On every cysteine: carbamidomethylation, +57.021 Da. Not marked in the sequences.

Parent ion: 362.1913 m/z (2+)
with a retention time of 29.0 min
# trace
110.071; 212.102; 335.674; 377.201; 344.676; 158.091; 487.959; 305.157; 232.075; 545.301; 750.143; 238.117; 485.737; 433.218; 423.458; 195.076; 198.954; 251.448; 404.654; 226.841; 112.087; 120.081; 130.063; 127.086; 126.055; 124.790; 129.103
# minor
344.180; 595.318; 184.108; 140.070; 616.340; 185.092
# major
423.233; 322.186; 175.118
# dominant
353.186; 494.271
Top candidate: QTATFR
Est. probability: 0.99
Other possibilities: none in contention
Chemical formula: C31H50N10O10
Mass error: -4.3 ppm
Explained intensity: 65%
Backbone bonds with an ion: 5 of 5
From protein: Zinc finger C4H2 domain-containing protein (ZC4H2, Q9NQZ6)
Residues the ladder does not order: none
Labelled peaks: 175.118 y(1) +R, 322.186 y(2) +F, 423.233 y(3) +T, 494.271 y(4) +A, 595.318 y(5) +T, 158.091 y(1)-NH3, 305.157 y(2)-NH3, 212.102 b(2)-H2O, 353.186 prec-H2O++, 112.087 immonium R-NH3, 120.081 immonium F

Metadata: Source species: Homo sapiens. The sample was digested using trypsin. Fragmentation method: HCD.